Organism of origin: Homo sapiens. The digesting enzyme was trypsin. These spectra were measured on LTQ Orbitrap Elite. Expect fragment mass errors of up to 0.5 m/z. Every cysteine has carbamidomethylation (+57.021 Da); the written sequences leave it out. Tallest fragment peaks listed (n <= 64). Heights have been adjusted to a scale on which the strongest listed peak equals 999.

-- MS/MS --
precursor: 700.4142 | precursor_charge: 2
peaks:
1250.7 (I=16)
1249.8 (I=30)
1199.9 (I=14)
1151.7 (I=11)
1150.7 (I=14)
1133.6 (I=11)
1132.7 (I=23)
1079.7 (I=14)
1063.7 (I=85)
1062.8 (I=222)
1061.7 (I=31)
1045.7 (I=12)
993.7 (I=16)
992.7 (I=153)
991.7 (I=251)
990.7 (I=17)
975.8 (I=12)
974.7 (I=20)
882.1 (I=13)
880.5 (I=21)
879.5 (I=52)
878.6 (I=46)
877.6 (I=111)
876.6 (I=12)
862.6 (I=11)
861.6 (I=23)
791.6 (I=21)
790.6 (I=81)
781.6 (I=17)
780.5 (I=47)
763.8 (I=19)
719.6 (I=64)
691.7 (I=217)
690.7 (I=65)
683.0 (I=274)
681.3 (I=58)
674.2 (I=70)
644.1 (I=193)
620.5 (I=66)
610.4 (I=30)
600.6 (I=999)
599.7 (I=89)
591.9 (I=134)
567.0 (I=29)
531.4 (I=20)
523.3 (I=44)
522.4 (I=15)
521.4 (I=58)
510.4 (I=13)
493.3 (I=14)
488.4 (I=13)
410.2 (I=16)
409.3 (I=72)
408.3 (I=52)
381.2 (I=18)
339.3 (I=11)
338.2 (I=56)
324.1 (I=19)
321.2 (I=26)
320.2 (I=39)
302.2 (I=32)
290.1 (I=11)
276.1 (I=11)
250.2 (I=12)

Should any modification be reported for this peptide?
Yes, report a SILAC label on K14.

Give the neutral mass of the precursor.
Using (m/z − 1.00728) × 2, the mass is 1398.814 Da.

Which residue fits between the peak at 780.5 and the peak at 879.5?
The observed gap, 99.0, agrees with the residue mass of valine (V), 99.1.

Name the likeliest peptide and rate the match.
LSHANSAVVLSAVK(+4)
P(correct): 99%

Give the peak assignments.
320.2 = b3-H2O, 338.2 = b3, 408.3 = y4, 409.3 = b4, 410.2 = b4 iso1, 521.4 = y5, 522.4 = y5 iso1, 523.3 = b5, 600.6 = y12^2, 610.4 = b6, 620.5 = y6, 644.1 = y13^2, 681.3 = b7, 691.7 = p-H2O^2, 719.6 = y7, 780.5 = b8, 781.6 = b8 iso1, 790.6 = y8, 791.6 = y8 iso1, 861.6 = b9-H2O, 877.6 = y9, 878.6 = y9 iso1, 879.5 = b9, 880.5 = b9 iso1, 991.7 = y10, 992.7 = y10 iso1, 1061.7 = b11-H2O, 1062.8 = y11, 1063.7 = y11 iso1, 1132.7 = b12-H2O, 1150.7 = b12, 1151.7 = b12 iso1, 1249.8 = b13, 1250.7 = b13 iso1

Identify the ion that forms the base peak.
The annotation at m/z 600.6 is y12^2, which stands for the last 12 residues (HANSAVVLSAVK), charge 2+.

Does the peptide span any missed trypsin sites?
There are none.

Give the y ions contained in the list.
y4, y5, y6, y7, y8, y9, y10, y11, y12 and y13.